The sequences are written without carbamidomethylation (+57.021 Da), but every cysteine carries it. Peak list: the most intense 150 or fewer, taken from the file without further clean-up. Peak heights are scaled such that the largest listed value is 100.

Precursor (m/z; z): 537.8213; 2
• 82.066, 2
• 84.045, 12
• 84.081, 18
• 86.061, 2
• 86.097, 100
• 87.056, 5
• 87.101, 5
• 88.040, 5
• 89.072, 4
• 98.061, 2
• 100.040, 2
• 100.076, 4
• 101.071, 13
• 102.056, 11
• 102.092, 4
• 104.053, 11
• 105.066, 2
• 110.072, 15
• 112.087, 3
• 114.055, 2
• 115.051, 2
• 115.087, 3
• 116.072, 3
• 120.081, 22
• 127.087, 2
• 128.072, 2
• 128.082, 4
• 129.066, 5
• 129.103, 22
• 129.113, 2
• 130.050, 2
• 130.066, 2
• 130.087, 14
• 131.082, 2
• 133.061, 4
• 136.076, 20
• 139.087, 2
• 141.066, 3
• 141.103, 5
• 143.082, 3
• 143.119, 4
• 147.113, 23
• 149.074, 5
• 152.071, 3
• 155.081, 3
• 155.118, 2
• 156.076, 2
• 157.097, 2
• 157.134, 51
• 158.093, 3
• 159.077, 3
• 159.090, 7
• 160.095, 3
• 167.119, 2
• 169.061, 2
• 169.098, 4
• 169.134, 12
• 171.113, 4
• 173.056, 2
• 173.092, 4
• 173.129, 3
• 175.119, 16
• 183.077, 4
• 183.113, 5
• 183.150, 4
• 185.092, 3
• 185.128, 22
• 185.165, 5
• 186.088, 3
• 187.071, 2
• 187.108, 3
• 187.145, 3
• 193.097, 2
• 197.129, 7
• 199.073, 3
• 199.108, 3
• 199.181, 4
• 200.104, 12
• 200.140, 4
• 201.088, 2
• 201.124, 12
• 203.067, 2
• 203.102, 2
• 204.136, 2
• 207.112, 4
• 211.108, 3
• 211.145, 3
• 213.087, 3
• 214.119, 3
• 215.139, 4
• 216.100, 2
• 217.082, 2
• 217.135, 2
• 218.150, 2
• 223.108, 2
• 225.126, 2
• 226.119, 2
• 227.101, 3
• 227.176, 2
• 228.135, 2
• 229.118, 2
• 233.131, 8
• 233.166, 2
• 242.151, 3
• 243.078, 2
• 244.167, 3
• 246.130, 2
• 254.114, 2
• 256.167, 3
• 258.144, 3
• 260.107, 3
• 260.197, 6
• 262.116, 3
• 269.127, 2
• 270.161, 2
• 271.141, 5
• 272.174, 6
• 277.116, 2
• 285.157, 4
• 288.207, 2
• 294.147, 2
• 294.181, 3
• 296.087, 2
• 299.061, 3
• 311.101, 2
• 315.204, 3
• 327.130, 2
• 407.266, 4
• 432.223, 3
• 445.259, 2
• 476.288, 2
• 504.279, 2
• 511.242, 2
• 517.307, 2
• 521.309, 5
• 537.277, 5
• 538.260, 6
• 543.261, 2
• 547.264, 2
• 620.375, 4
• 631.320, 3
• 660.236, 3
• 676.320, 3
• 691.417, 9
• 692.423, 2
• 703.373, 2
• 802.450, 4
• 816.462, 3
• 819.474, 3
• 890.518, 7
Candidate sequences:
  AIAQAVNFLK: 99%
Modifications: none; Matched intensity: 45%; Backbone bonds with an ion: 8 of 9; Protein: E3 ubiquitin-protein ligase listerin (Y54E10A.11, Q65XX2); Precursor neutral mass: 1073.628 Da; Residues whose order the peaks leave open: A1-I2
Peak labels: 84.045 (immonium Q-NH3) | 84.081 (immonium K-NH3) | 86.097 (immonium L/I) | 87.056 (immonium N) | 87.101 (immonium L/I iso1) | 101.071 (immonium Q) | 120.081 (immonium F) | 129.103 (y1-H2O) | 130.087 (y1-NH3) | 147.113 (y1) | 157.134 (a2) | 167.119 (b2-H2O) | 185.128 (b2) | 256.167 (b3) | 260.197 (y2) | 271.141 (int AQA) | 285.157 (int AVN) | 407.266 (y3) | 432.223 (int AVNF) | 504.279 (y4-NH3) | 521.309 (y4) | 620.375 (y5) | 691.417 (y6) | 692.423 (y6 iso1) | 802.450 (y7-NH3) | 819.474 (y7) | 890.518 (y8)

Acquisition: Organisms in this study: Caenorhabditis elegans and Homo sapiens. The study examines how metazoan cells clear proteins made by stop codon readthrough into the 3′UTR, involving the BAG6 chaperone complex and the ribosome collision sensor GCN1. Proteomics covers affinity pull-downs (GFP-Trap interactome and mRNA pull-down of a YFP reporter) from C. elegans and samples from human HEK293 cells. The digest was prepared with trypsin. Instrument = Q Exactive HF; fragmentation = HCD.